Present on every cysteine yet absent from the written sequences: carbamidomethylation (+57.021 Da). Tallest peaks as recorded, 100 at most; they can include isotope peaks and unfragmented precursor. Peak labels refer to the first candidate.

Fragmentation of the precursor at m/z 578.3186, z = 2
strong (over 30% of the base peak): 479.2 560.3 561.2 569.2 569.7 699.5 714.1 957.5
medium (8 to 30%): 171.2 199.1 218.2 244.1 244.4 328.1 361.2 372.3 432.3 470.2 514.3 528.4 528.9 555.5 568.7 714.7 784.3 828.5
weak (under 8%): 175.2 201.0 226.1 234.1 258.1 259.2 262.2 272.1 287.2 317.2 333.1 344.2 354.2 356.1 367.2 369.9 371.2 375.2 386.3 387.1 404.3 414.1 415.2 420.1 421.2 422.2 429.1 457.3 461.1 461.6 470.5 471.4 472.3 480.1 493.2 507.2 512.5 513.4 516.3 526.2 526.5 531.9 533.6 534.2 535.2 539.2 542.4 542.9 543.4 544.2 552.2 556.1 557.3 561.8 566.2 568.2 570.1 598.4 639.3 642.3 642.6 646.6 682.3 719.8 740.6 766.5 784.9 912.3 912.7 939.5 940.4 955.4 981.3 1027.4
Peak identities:
y2 +PK	244.1
y3 +K	372.3
y5 +GV	528.4
y7 +GN	699.5
y8 +E	828.5
y9 +E	957.5
y9++	479.2
y10++ +V	528.9
b2 +VV	199.1
b3 +E	328.1
b4 +E	457.3
b5 +G	514.3
b8 +NGV	784.3
y9-H2O	939.5
b8-H2O	766.5
a2	171.2
prec-H2O++	569.2
Peptide call: VVEEGNGVKPK (prob. 99%)
Modified residues: none
Molecular formula: C50H86N14O17
Monoisotopic mass: 1154.6295 Da
Error: -6.0 ppm
Share of listed intensity explained: 36%
Backbone bonds with an ion: 8 of 10
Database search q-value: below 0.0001
Source protein: peptidylprolyl isomerase (AB1Y20_007591, A0AB34IWH7)
Location: 94-104
Organism: Prymnesium parvum
Order not fixed by the main ion series: G7-V8, P10-K11

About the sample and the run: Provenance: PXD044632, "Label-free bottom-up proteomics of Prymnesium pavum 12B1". Sample organism: Prymnesium parvum. Experimental condition: strain: 12B1; material: lyophilized cell pellet; extract: tryptic peptides (urea/SDS lysate). Digestion was done with trypsin. Fragment spectra were generated by CID and measured on Orbitrap Fusion. Expect fragment mass errors of up to 0.5 m/z.